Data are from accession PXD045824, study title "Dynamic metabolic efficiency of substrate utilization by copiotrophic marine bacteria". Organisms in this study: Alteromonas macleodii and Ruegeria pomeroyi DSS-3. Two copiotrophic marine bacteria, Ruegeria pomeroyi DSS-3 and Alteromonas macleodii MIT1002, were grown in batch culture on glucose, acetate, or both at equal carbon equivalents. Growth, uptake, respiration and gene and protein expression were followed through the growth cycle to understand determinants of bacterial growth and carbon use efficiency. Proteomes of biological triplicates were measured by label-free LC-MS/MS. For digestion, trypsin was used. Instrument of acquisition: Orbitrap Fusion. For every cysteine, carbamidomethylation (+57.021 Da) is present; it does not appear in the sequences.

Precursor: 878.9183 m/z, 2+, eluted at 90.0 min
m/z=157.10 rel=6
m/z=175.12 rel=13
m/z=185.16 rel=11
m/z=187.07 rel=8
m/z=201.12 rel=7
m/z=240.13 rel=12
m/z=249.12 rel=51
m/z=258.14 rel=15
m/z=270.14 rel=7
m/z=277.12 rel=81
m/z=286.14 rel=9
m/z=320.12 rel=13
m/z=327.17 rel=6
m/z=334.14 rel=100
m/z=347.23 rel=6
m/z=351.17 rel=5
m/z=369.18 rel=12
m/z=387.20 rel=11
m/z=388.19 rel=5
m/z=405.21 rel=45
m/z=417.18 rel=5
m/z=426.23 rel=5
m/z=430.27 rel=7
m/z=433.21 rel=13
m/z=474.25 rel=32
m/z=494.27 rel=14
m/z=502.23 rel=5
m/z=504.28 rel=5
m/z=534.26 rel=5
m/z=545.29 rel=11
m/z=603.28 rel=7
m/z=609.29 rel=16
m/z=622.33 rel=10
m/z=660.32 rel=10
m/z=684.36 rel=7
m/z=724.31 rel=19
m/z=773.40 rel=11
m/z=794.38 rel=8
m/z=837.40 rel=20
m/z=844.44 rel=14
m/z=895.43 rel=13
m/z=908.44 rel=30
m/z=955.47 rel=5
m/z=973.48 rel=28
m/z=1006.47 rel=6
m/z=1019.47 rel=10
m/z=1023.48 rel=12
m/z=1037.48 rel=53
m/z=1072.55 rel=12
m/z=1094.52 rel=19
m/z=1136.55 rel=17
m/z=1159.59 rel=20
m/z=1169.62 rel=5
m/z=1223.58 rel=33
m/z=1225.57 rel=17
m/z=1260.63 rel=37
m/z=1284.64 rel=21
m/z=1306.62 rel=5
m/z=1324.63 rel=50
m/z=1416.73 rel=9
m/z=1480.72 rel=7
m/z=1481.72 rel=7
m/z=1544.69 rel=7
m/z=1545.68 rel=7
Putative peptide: FEGVTSVEALDDM[+15.9949]TVK (0.99)
Molecular formula: C75H121N17O29S
Precursor error: -0.9 ppm
Intensity explained: 74%
From protein: Peptide/opine/nickel uptake family ABC transporter, periplasmic substrate-binding protein (SPO2814, Q5LPN4)
Location: 142-157
Organism: Ruegeria pomeroyi
Assignments: 157.10 -> GV internal | 187.07 -> EG internal | 201.12 -> VT internal | 240.13 -> GVT-H2O internal | 249.12 -> a2 | 258.14 -> GVT internal | 277.12 -> b2 | 286.14 -> EGV internal | 334.14 -> b3 | 347.23 -> y3 | 405.21 -> a4 | 433.21 -> b4 | 494.27 -> y4 | 534.26 -> b5 | 545.29 -> y5-CH4SO | 603.28 -> b6-H2O | 609.29 -> y5 | 660.32 -> y6-CH4SO | 724.31 -> y6 | 773.40 -> y7-CH4SO | 837.40 -> y7 | 844.44 -> y8-CH4SO | 908.44 -> y8 | 973.48 -> y9-CH4SO | 1019.47 -> y9-H2O | 1037.48 -> y9 | 1072.55 -> y10-CH4SO | 1136.55 -> y10 | 1159.59 -> y11-CH4SO | 1223.58 -> y11 | 1260.63 -> y12-CH4SO | 1306.62 -> y12-H2O | 1324.63 -> y12 | 1416.73 -> y14-CH4SO | 1480.72 -> y14 | 1481.72 -> y14 isotope